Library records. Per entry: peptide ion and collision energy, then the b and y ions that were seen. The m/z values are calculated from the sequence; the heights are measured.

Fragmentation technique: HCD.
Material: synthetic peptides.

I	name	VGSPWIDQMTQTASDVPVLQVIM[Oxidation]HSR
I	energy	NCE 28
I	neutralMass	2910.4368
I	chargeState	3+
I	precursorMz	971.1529
> 598.334|100 (y10^2)
> 1195.662|95 (y10)
> 1136.557|63 (y20^2)
> 949.494|40 (y17^2)
> 640.345|38 (b6)
> 1193.099|26 (y21^2)
> 886.456|25 (y7)
> 527.261|24 (b5)
> 1079.043|20 (y19^2)
> 1015.014|20 (y18^2)
> 659.329|19 (y5)
> 758.398|18 (y6)
> 999.540|17 (y8)
> 834.941|15 (y15^2)
> 748.898|15 (y13^2)
> 647.869|14 (y11^2)
> 755.372|13 (b7)
> 500.274|12 (y8^2)
> 898.970|12 (y16^2)
> 546.245|11 (y4)
> 399.210|11 (y3)
> 883.431|11 (b8)
> 784.417|9 (y14^2)
> 1286.138|9 (y22^2)
> 175.119|8 (y1)
> 1243.578|8 (b11)
> 1014.471|7 (b9)
> 1496.789|7 (y13)
> 157.097|7 (b2)
> 262.151|7 (y2)
> 1716.790|6 (b16)
> 1409.757|6 (y12)
> 1098.609|5 (y9)
> 1294.730|5 (y11)
> 443.732|5 (y7^2)
> 341.182|4 (b4)
//

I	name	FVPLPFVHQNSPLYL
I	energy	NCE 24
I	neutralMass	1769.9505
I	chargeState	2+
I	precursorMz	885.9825
> 762.914|100 (y13^2)
> 1314.684|31 (y11)
> 657.846|19 (y11^2)
> 1524.821|15 (y13)
> 505.302|12 (y4)
> 247.144|12 (b2)
> 295.165|12 (y2)
> 820.435|10 (b14^2)
> 344.197|9 (b3)
> 457.281|7 (b4)
> 738.904|6 (b13^2)
> 1266.663|6 (b11)
> 971.495|4 (y8)
> 1476.800|4 (b13)
> 554.334|2 (b5)
> 812.448|2 (y14^2)
> 1070.563|2 (y9)
> 1427.768|2 (y12)
> 834.436|2 (y7)
> 1179.631|1 (b10)
> 706.377|1 (y6)
> 633.835|1 (b11^2)
> 800.471|1 (b7)
> 1217.631|1 (y10)
> 682.362|1 (b12^2)
> 714.388|1 (y12^2)
> 937.529|1 (b8)
> 701.402|1 (b6)
> 1065.588|1 (b9)
> 132.102|1 (y1)
//

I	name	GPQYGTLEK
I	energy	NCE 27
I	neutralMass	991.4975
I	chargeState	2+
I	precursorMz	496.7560
> 710.372|100 (y6)
> 547.309|63 (y5)
> 468.245|56 (y8^2)
> 838.430|43 (y7)
> 155.081|41 (b2)
> 283.140|23 (b3)
> 147.113|14 (y1)
> 276.155|11 (y2)
> 446.203|9 (b4)
> 389.239|9 (y3)
> 490.287|8 (y4)
> 419.719|4 (y7^2)
> 846.399|2 (b8)
> 503.225|1 (b5)
> 717.357|1 (b7)
> 604.273|1 (b6)
> 274.158|1 (y5^2)
> 355.690|1 (y6^2)
//

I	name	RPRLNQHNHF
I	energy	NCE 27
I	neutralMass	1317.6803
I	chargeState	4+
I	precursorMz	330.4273
> 508.778|100 (b8^2)
> 166.086|67 (y1)
> 451.757|55 (b7^2)
> 383.228|50 (b6^2)
> 319.198|44 (b5^2)
> 417.188|24 (y3)
> 303.145|18 (y2)
> 339.521|16 (b8^3)
> 385.208|11 (b9^3)
> 277.627|10 (y4^2)
> 205.635|9 (b3^2)
> 254.161|8 (b2)
> 554.247|6 (y4)
> 765.448|6 (b6)
> 301.507|5 (b7^3)
//

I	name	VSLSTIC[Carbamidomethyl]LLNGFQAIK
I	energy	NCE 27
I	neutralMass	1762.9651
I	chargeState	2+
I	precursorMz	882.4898
> 1163.624|100 (y10)
> 777.425|40 (y7)
> 890.509|38 (y8)
> 1276.708|34 (y11)
> 1003.594|30 (y9)
> 1377.756|21 (y12)
> 1464.788|19 (y13)
> 663.382|19 (y6)
> 147.113|12 (y1)
> 331.234|11 (y3)
> 459.293|10 (y4)
> 187.108|7 (b2)
> 260.197|7 (y2)
> 387.224|6 (b4)
> 601.356|5 (b6)
> 488.271|5 (b5)
> 300.192|4 (b3)
> 606.361|4 (y5)
> 874.470|3 (b8)
> 987.554|3 (b9)
> 761.386|3 (b7)
> 638.858|3 (y11^2)
> 789.440|3 (y14^2)
> 582.316|2 (y10^2)
> 1504.783|2 (b14)
> 1101.597|2 (b10)
> 1577.872|2 (y14)
> 1305.687|2 (b12)
//

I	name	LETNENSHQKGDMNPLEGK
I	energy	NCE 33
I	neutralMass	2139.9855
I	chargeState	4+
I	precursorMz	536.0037
> 543.314|100 (y5)
> 204.134|59 (y2)
> 243.134|58 (b2)
> 333.177|31 (y3)
> 633.627|28 (y17^3)
> 842.391|28 (y15^2)
> 899.413|27 (y16^2)
> 272.160|27 (y5^2)
> 960.445|26 (y9)
> 777.870|23 (y14^2)
> 677.333|22 (y12^2)
> 147.113|20 (y1)
> 446.261|19 (y4)
> 720.849|16 (y13^2)
> 788.397|14 (y7)
> 599.944|13 (y16^3)
> 657.357|12 (y6)
> 1088.541|7 (y10)
> 903.424|4 (y8)
> 665.634|4 (b18^3)
> 799.847|4 (b14^2)
> 544.774|4 (y10^2)
> 848.373|4 (b15^2)
> 561.930|3 (y15^3)
> 608.803|3 (y11^2)
> 344.182|3 (b3)
> 603.613|2 (b16^3)
> 518.916|2 (y14^3)
//